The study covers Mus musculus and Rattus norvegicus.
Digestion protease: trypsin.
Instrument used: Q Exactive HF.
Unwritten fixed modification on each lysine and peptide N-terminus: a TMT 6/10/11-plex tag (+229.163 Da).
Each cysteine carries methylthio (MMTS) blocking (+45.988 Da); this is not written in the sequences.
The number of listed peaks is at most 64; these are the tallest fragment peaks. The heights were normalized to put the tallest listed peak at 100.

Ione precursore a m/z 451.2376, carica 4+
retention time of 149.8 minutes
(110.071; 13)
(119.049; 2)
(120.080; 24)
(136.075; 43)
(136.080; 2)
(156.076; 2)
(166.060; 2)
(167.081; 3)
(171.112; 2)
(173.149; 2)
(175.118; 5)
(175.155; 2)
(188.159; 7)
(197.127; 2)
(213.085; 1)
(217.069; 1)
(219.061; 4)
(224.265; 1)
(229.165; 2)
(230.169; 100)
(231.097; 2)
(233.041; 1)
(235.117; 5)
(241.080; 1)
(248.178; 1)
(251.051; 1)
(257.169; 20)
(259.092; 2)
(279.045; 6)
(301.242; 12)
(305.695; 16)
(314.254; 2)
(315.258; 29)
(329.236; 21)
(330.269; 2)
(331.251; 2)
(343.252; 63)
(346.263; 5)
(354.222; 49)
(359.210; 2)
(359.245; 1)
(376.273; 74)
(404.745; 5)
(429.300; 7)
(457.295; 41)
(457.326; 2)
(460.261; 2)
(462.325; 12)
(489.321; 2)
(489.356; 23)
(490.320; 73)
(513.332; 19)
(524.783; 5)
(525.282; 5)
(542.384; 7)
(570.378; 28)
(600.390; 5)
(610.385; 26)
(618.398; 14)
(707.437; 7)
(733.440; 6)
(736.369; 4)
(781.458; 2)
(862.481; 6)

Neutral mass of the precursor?
1800.921 Da, obtained as 4 × (m/z − 1.00728).

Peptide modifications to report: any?
None.

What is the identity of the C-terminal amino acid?
K, lysine.

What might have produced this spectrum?
LFPCEETPPHK, 0.99

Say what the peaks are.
{"y1": 376.273, "y2": 513.332, "y2 2+": 257.169, "y3": 610.385, "y3 2+": 305.695, "y4": 707.437, "y4 2+": 354.222, "y5 2+": 404.745, "b1": 343.252, "b2": 490.320, "b4": 736.369, "y1-NH3": 359.245, "y6-H2O 2+": 460.261, "y7-H2O 2+": 524.783, "a1": 315.258, "a2": 462.325, "int. ET-H2O": 213.085, "int. ET": 231.097, "int. PH": 235.117, "int. EE-H2O": 241.080, "int. CE-CO": 251.051, "int. EE": 259.092, "int. CE": 279.045, "immonium H": 110.071, "immonium F": 120.080, "cleaved tag": 230.169, "y7-H2O 2+ M+1": 525.282}

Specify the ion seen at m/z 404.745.
m/z 404.745 is due to y5 2+, that is, the last 5 residues (TPPHK), charge 2+.

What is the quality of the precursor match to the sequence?
The error is -5.3 ppm relative to the theoretical m/z of 451.2400.

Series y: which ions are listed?
y1, y2, y3, y4 and y5.

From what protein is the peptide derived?
BAG family molecular chaperone regulator 5 (Bag5, Q5QJC9, Rattus norvegicus), residues 357 to 367.